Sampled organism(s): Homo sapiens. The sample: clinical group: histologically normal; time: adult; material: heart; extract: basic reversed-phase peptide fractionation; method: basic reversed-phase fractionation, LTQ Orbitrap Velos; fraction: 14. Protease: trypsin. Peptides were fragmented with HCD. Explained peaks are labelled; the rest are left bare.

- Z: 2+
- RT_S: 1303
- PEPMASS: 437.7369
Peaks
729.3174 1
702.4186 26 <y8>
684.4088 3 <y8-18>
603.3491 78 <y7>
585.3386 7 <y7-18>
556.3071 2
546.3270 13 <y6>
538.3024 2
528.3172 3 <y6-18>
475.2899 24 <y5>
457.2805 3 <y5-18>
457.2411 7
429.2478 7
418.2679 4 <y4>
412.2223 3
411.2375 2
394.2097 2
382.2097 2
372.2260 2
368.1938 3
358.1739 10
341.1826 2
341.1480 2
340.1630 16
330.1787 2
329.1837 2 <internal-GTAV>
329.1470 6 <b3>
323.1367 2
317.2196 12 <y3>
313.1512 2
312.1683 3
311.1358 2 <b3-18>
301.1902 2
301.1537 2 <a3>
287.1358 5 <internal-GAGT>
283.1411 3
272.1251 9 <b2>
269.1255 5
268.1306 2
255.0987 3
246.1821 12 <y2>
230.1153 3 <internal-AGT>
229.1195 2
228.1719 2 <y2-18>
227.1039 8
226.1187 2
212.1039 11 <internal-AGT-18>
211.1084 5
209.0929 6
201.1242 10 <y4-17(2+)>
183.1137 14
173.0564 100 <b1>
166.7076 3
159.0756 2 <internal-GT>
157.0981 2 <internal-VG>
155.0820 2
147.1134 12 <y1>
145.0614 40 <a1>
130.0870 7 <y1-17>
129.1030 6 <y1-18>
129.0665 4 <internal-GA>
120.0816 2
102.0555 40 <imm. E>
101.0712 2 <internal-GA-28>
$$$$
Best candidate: [Carbamyl]-EVGAGTAVK [almost certain]
Elemental formula: C36H63N11O14; Cleavages seen: 8 of 8; Protein: Nebulette (NEBL, O76041); Protein positions: 598-606; Species: Homo sapiens; Residues whose order the peaks leave open: none